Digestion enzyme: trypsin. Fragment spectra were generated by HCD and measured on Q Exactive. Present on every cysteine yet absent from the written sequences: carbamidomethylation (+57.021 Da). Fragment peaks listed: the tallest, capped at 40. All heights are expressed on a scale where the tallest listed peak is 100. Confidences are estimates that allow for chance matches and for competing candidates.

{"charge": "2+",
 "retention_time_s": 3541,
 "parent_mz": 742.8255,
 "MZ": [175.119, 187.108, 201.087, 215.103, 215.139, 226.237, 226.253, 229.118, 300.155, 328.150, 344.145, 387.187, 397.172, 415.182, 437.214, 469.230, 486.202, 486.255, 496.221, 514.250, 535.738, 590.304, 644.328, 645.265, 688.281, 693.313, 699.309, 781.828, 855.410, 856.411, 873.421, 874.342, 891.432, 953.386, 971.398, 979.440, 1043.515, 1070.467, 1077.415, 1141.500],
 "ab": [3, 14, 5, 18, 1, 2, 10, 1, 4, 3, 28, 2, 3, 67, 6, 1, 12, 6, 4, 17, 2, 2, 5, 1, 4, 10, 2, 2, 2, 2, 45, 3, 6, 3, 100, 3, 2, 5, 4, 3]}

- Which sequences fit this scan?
  DVEAVPGEGFQT(ph)R (0.99)

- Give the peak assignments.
  - y_1, 175.119
- y_5, 688.281
- y_7, 874.342
- y_8, 971.398
- y_8²⁺, 486.202
- y_9, 1070.467
- y_9²⁺, 535.738
- y_10, 1141.500
- b_2, 215.103
- b_3, 344.145
- b_4, 415.182
- b_5, 514.250
- y_5-H3PO4, 590.304
- y_8-H3PO4, 873.421
- y_8-H2O, 953.386
- y_8-H3PO4²⁺, 437.214
- b_4-H2O, 397.172
- a_2, 187.108
- a_4, 387.187
- a_5, 486.255
- int(EA), 201.087
- int(VE), 229.118
- int(VEA), 300.155